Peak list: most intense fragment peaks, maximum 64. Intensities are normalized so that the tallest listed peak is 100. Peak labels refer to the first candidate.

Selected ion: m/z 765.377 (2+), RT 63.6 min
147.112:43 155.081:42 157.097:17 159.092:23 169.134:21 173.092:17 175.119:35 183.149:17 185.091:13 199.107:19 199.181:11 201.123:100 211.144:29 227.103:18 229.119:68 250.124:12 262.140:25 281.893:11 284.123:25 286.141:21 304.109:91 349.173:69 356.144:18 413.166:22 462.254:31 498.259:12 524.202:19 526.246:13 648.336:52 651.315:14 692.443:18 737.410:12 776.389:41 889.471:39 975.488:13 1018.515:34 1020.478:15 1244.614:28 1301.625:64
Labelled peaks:
y1 147.112
internal-GP 155.081
imm. W 159.092
internal-PE-CO 199.107
a2 201.123
internal-PE 227.103
b2 229.119
y2 262.140
internal-EGP 284.123
b3 286.141
y3 349.173
internal-PEE 356.144
internal-EGPE 413.166
y4 462.254
y5 648.336
y11^2 651.315
y6 776.389
y7 889.471
y8 1018.515
y10 1244.614
y11 1301.625
Call: VEGPEEIQWLSDK (confident, 99%)
Mods: none
Chemical formula: C68H104N16O24
Matched intensity: 68%
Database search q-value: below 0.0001
Residues the ladder does not order: V1-E2, P4-E5

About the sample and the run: The specimen is from Bos taurus. Experimental condition: material: anterior pituitary; time: 21 weeks of age. The proteins were cleaved with trypsin. Peptides were fragmented with HCD and the spectra were recorded on Q Exactive HF.